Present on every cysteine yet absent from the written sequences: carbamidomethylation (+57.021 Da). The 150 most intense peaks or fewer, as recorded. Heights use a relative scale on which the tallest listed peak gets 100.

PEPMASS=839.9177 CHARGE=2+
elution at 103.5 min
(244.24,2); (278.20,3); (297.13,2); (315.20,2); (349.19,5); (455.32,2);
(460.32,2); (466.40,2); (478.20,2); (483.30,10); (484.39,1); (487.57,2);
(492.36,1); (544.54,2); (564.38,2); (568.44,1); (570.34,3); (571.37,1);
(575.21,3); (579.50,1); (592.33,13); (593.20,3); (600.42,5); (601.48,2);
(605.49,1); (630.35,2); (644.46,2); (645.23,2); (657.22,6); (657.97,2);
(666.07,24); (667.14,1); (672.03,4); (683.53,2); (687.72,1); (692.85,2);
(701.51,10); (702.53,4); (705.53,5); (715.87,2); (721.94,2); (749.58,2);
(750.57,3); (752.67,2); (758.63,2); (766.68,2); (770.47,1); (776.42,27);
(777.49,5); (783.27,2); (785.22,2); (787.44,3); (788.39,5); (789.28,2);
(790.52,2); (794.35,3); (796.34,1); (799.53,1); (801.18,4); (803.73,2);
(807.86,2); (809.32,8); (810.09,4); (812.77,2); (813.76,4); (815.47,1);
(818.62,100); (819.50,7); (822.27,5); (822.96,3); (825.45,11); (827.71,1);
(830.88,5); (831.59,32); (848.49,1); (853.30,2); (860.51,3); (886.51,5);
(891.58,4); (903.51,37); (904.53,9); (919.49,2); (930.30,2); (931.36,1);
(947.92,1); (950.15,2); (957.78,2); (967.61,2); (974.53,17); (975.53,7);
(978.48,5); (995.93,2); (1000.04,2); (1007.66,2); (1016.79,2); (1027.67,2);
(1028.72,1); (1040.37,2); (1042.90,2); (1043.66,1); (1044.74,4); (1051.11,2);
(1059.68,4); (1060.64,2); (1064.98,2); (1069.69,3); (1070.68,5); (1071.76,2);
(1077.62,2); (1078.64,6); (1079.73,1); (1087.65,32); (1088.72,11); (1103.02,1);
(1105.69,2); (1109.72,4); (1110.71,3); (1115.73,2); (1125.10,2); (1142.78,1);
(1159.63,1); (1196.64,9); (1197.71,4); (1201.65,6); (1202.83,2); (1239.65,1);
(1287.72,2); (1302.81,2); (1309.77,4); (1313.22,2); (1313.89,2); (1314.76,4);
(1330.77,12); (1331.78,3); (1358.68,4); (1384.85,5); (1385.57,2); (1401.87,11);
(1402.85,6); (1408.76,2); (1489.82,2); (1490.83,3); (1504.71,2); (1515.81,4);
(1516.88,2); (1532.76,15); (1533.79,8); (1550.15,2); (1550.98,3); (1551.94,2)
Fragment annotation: 278.20 y2 +MK | 349.19 y3 +A | 592.33 y5 +NE | 705.53 y6 +I | 776.42 y7 +A | 891.58 y8 +D | 978.48 y9 +S | 1196.64 y11 +SM | 1309.77 y12 +I | 1408.76 y13 +V | 483.30 b4 | 570.34 b5 +S | 701.51 b6 +M | 788.39 b7 +S | 903.51 b8 +D | 974.53 b9 +A | 1087.65 b10 +I | 1201.65 b11 +N | 1330.77 b12 +E | 666.07 b12++ | 1401.87 b13 +A | 1532.76 b14 +M | 460.32 y4-H2O | 575.21 y5-NH3 | 466.40 b4-NH3 | 886.51 b8-NH3 | 1069.69 b10-H2O | 1070.68 b10-NH3 | 1515.81 b14-NH3 | 484.39 b4 M+1 | 593.20 y5 M+1 | 702.53 b6 M+1 | 777.49 y7 M+1 | 789.28 b7 M+1 | 904.53 b8 M+1 | 975.53 b9 M+1 | 1071.76 b10-NH3 M+1 | 1088.72 b10 M+1 | 1197.71 y11 M+1 | 1202.83 b11 M+1 | 1331.78 b12 M+1 | 1402.85 b13 M+1 | 1516.88 b14-NH3 M+1 | 1533.79 b14 M+1
Top candidate: (carb)-ARVISMSDAINEAMK (probable, 90%)
Elemental formula: C68H119N21O24S2
Calculated monoisotopic mass: 1677.8178 Da
Mass error: +1.8 ppm
Intensity explained: 48%
Protein match: Acetoin:2,6-dichlorophenolindophenol oxidoreductase subunit beta (acoB, O34591)
Location: 2-16
Observed mass: 1677.821 Da
Order not fixed by the main ion series: A1-R2

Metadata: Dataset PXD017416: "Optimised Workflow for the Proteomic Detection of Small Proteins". Organism: Bacillus subtilis subsp. subtilis str. 168. Digestion enzyme: trypsin. Tandem mass spectra were obtained by CID. Expect fragment mass errors of up to 0.5 m/z.